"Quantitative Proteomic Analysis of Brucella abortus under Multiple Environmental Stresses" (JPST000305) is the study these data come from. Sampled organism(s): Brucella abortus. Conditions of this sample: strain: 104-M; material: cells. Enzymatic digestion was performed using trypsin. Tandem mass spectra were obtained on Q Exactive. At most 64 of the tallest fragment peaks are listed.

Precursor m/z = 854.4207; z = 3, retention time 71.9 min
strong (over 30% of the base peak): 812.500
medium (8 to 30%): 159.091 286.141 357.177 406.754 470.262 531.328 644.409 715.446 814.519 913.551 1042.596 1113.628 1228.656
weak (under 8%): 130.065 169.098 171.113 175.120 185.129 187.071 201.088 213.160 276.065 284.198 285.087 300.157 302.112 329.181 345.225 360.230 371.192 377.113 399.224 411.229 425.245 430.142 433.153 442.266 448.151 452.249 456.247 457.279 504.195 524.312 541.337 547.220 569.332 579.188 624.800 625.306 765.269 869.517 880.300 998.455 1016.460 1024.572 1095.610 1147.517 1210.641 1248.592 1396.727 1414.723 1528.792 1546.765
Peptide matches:
- ADVALVC[+57.0215]DTAMWDAETPAISVGLR: 99%
Mods: carbamidomethylation on C7
Chemical formula: C110H177N29O37S2
Intensity explained: 86%
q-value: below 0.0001
Protein match: Peptidase, M20/M25/M40 family (BruAb1_0118, Q57FQ0)
Position in protein: 187-210
Protein's organism: Brucella abortus
Marked peaks: 159.091 W immonium; 169.098 PA internal; 171.113 VA internal; 175.120 y1; 185.129 AL internal; 187.071 b2; 201.088 AE internal; 213.160 LV internal; 276.065 C[+57.0215]D internal; 284.198 VAL internal; 286.141 b3; 302.112 WD internal; 329.181 a4; 345.225 y3; 357.177 b4; 377.113 C[+57.0215]DT internal; 399.224 DVAL internal; 406.754 y8^2; 433.153 MWD internal; 442.266 a5; 448.151 C[+57.0215]DTA internal; 452.249 b5-18; 457.279 y9^2; 470.262 b5; 504.195 AMWD internal; 531.328 y5; 541.337 a6; 569.332 b6; 644.409 y6; 715.446 y7; 812.500 y8; 913.551 y9; 998.455 b10-18; 1024.572 y10-18; 1042.596 y10; 1095.610 y11-18; 1113.628 y11; 1147.517 b11; 1210.641 y12-18; 1228.656 y12; 1396.727 y13-18; 1414.723 y13